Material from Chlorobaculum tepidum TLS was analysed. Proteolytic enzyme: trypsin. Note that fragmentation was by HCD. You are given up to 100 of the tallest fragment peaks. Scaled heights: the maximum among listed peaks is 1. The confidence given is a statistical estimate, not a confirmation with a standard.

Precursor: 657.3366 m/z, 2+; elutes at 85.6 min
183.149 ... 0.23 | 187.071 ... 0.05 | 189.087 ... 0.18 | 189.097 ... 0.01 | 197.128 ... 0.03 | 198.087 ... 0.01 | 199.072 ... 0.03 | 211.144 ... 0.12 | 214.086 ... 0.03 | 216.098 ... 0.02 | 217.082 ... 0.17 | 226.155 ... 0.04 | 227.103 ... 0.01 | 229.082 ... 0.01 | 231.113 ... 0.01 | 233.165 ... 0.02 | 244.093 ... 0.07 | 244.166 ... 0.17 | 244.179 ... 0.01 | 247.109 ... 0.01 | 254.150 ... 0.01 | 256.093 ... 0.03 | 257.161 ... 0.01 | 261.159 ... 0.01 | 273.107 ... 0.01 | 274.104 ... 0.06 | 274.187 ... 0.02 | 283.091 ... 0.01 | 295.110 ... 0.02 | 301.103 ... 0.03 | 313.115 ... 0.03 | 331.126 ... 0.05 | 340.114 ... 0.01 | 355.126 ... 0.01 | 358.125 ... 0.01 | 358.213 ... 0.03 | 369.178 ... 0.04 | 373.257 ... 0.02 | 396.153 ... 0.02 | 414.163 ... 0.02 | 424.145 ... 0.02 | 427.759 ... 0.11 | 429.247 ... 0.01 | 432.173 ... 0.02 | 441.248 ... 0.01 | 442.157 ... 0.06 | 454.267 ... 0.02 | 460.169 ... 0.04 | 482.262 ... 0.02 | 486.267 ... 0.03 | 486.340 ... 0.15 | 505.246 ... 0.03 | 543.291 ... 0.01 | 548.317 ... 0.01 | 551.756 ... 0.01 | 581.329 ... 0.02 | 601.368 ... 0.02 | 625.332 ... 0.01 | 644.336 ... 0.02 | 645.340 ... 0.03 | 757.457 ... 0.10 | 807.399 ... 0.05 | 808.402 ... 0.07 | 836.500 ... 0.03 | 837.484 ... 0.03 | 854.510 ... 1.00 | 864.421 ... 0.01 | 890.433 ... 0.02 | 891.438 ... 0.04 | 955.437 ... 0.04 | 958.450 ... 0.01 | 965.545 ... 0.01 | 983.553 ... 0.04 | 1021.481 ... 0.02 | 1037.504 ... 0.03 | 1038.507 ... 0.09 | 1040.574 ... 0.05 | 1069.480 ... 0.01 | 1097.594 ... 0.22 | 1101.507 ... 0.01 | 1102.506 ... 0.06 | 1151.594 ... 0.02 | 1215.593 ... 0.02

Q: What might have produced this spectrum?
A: SEGGEPVGDIVVR - very strong

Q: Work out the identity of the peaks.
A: 187.071 is int(EG); 189.087 is a2; 197.128 is int(PV); 199.072 is b2-H2O; 217.082 is b2; 227.103 is int(EP); 244.093 is int(EGG); 254.150 is int(PVG); 256.093 is b3-H2O; 257.161 is y2-NH3; 274.104 is b3; 274.187 is y2; 313.115 is b4-H2O; 331.126 is b4; 369.178 is int(PVGD); 373.257 is y3; 427.759 is y8 2+; 432.173 is a5; 442.157 is b5-H2O; 460.169 is b5; 482.262 is int(PVGDI); 486.340 is y4; 581.329 is int(PVGDIV); 601.368 is y5; 757.457 is y7; 836.500 is y8-H2O; 837.484 is y8-NH3; 854.510 is y8; 965.545 is y9-H2O; 983.553 is y9; 1040.574 is y10; 1097.594 is y11

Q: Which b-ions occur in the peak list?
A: b2, b3, b4 and b5.

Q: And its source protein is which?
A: 3-phosphoshikimate 1-carboxyvinyltransferase (aroA, Q8KB71), residues 286 to 298.

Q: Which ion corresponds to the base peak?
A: The peak at m/z 854.510 comes from y8, that is, the last 8 residues (PVGDIVVR), charge 1+.

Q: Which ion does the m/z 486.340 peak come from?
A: It is y4 at m/z 486.340: the last 4 residues (IVVR), charge 1+.